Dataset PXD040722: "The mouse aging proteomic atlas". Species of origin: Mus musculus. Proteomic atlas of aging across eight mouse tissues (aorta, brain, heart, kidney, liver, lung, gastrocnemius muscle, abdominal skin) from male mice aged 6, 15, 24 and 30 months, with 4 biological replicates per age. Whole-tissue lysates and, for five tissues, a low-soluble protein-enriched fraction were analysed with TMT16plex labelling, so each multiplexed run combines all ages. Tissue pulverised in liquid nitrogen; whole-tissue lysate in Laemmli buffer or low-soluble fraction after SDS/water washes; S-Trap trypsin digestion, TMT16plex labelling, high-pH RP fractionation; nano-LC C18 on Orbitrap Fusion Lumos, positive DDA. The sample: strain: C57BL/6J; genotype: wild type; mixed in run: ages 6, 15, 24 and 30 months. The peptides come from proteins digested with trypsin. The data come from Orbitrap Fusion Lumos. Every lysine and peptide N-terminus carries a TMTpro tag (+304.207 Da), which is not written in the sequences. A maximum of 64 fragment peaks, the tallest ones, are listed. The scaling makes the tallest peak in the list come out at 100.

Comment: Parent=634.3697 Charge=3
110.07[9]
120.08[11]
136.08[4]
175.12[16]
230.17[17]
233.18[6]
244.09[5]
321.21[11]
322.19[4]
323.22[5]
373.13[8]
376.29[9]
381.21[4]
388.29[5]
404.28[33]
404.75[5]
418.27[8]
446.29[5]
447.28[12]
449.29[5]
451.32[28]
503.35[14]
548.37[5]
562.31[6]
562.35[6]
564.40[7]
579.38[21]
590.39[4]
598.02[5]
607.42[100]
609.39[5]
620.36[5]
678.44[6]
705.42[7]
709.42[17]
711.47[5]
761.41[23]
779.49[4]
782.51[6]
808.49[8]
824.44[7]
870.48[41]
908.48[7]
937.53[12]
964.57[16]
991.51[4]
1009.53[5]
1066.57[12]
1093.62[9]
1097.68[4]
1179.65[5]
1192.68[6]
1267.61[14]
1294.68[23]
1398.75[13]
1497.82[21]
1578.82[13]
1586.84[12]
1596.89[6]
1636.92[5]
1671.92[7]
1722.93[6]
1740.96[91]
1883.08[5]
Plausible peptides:
1. QEAQFTLTVQK, 99%
Modified residues: only the fixed ones
Elemental formula: C73[13C]14H143N17[15N]4O25
Calculated monoisotopic mass: 1900.0915 Da
Intensity explained: 15%
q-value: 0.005
From protein: Titin (Ttn, A2ASS6)
Protein's organism: Mus musculus
Observed mass: 1900.087 Da
Residues whose order the peaks leave open: Q1-E2, A3-Q4
Assigned peaks:
ion	m/z
y1+	451.32
b4+	761.41
y2+	579.38
imm. F	120.08
b5+	908.48
y2-NH3+	562.35
y3+	678.44
b2+	562.31
b6+	1009.53
b6-H2O+	991.51
y4+	779.49